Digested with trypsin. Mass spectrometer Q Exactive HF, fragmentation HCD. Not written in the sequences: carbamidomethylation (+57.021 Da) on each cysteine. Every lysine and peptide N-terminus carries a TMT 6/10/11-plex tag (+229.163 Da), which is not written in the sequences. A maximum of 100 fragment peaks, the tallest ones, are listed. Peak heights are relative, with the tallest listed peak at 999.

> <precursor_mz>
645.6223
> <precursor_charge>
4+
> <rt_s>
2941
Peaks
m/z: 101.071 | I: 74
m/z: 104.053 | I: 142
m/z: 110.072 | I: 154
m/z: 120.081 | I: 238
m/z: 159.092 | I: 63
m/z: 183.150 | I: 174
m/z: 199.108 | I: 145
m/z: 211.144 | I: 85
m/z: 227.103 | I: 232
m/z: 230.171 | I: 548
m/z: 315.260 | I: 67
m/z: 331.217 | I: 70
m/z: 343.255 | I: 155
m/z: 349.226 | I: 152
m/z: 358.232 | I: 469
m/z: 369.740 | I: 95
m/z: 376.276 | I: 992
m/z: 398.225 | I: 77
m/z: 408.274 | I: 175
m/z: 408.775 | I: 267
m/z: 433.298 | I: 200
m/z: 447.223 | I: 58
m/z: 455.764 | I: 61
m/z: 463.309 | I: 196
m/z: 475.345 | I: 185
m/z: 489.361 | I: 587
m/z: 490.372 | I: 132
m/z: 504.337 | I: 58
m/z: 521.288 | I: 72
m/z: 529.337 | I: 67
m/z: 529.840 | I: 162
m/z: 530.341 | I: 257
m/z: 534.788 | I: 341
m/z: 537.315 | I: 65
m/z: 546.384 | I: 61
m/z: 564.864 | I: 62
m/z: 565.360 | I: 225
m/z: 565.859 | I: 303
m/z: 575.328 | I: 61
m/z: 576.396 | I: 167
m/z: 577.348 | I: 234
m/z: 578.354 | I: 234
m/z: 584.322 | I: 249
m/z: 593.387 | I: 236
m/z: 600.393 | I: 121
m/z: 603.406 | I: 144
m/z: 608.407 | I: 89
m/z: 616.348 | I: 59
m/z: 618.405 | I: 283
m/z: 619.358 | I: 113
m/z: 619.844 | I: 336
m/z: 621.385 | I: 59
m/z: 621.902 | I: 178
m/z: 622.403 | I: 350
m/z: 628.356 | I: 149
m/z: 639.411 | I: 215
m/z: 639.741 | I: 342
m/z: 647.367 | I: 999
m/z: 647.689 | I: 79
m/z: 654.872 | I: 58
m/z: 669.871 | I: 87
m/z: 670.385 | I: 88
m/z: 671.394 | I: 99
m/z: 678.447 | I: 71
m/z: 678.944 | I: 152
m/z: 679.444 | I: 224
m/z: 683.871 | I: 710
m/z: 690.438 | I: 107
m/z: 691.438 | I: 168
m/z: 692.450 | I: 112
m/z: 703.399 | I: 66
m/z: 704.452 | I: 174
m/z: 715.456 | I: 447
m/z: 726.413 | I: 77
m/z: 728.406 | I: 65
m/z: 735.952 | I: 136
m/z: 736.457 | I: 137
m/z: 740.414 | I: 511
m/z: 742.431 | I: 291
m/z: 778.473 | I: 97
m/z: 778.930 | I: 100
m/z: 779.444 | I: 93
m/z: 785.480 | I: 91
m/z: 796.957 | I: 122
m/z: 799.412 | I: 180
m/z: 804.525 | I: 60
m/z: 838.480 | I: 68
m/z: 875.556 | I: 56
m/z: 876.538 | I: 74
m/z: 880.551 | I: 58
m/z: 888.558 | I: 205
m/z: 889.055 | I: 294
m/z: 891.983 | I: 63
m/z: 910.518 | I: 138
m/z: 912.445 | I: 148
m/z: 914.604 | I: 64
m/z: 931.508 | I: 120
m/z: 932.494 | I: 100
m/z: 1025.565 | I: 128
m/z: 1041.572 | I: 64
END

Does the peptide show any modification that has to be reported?
Nope.

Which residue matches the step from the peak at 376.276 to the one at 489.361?
gap=113.085; residue=leucine or isoleucine (L/I); residue mass=113.084

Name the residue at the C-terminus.
K, that is, lysine.

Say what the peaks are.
[(376.28, "y1+ +K"), (489.36, "y2+ +L"), (618.41, "y3+ +E"), (715.46, "y4+ +P"), (358.23, "y4++"), (671.39, "y10++"), (331.22, "b1+ +T"), (703.40, "b4+ +PFQ"), (931.51, "b6+ +VE"), (534.79, "b7++ +H"), (584.32, "b8++ +V"), (619.84, "b9++ +A"), (683.87, "b10++ +Q"), (740.41, "b11++ +L"), (796.96, "b12++ +L"), (600.39, "y3-H2O+"), (349.23, "y4-H2O++"), (838.48, "b13-H2O++"), (101.07, "imm. Q"), (110.07, "imm. H"), (120.08, "imm. F"), (230.17, "cleaved tag")]

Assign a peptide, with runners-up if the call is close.
1) TPFQVEHVAQLLTGNPELK, probability 99%

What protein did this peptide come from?
m7GpppX diphosphatase (Dcps, Q8K4F7), residues 86 to 104; number of other genes with the same peptide: 1.